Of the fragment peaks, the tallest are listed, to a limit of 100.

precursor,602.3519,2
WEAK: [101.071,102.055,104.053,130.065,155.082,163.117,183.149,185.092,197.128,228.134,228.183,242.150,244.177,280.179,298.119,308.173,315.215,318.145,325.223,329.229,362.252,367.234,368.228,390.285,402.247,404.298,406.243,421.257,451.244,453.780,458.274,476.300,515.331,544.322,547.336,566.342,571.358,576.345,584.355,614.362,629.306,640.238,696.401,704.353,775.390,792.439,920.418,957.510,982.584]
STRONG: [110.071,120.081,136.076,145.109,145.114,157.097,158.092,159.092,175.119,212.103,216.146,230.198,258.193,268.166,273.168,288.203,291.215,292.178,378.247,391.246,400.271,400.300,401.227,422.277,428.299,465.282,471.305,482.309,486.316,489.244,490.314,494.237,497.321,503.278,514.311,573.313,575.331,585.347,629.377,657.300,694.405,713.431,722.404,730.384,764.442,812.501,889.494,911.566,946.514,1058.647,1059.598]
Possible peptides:
1) (itraq4)-IGPYFPPLR 99%
Modifications: an iTRAQ 4-plex tag on the N-terminus | Formula: C57[13C]3H90N13[15N]O12 | Precursor mass error: -3.4 ppm | Protein match: Lipase maturation factor 1 (Lmf1, Q3U3R4) | Position in protein: 542-550 | Organism: Mus musculus | Precursor neutral mass: 1202.689 Da
Labelled peaks:
- 946.514: y8+
- 145.109: cleaved tag
- 175.119: y1+
- 136.076: Imm-Y
- 465.282: y4-NH3+
- 482.309: y4+
- 120.081: Imm-F
- 258.193: b1+
- 889.494: y7+
- 230.198: a1+
- 694.405: a5+
- 722.404: b5+
- 575.331: b4+
- 629.377: y5+
- 158.092: y1-NH3+
- 288.203: y2+
- 368.228: y3-NH3+
- 315.215: b2+
- 318.145: GPY internal
- 547.336: a4+
- 792.439: y6+

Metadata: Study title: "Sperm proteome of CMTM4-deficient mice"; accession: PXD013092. The sample material stems from Mus musculus. Recorded for this sample: material: sperm; itraq mix: Cmtm4 knockout and wild type. Protease for the digest: trypsin. The spectra were recorded on Q Exactive.